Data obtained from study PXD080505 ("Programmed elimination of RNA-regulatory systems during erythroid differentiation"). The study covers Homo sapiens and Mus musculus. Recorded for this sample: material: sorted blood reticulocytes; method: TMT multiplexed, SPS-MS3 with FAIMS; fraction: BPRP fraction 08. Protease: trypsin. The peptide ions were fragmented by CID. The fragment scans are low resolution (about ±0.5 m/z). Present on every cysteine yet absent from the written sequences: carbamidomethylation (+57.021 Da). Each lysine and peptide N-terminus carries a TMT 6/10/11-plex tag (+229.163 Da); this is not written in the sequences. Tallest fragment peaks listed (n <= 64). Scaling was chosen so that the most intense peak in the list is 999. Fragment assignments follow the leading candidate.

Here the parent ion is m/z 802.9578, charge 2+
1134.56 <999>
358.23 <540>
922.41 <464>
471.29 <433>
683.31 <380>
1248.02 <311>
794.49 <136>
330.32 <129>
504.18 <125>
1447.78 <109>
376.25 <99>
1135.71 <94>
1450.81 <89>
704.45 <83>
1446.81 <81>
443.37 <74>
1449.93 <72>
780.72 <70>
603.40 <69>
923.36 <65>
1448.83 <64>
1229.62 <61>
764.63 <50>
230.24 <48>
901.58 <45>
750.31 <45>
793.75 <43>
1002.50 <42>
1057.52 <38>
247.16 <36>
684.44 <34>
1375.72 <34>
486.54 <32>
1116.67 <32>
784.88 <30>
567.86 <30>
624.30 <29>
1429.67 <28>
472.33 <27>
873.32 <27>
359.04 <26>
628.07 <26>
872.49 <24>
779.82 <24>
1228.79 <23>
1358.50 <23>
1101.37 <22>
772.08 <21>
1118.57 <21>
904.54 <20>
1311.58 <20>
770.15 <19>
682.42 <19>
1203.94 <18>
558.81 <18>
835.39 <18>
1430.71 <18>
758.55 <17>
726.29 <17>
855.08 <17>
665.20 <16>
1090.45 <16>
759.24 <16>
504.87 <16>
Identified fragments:
a1: 330.32
b1: 358.23
b1 M+1: 359.04
y1: 376.25
a2: 443.37
b2: 471.29
b2 M+1: 472.33
y2: 504.18
y8²⁺: 567.86
y3: 603.40
y9²⁺: 624.30
b4: 683.31
b4 M+1: 684.44
y4: 704.45
b6: 901.58
y6-H2O: 904.54
y6: 922.41
y6 M+1: 923.36
b7: 1002.50
y8-H2O: 1116.67
y8: 1134.56
y8 M+1: 1135.71
Leading candidate: QLPDSMTVQK (prob. 0.99)
PTMs: only the fixed ones
Chemical formula: C64[13C]8H123N15[15N]2O21S
Theoretical neutral mass: 1603.9009 Da
Intensity explained: 68%
Bond coverage: 7 of 9
Source protein: Tubulin-specific chaperone E (Tbce, Q8CIV8)
Protein positions: 461-470
Species: Mus musculus
Observed mass: 1603.901 Da
Stretches of unproven order: P3-D4, S5-M6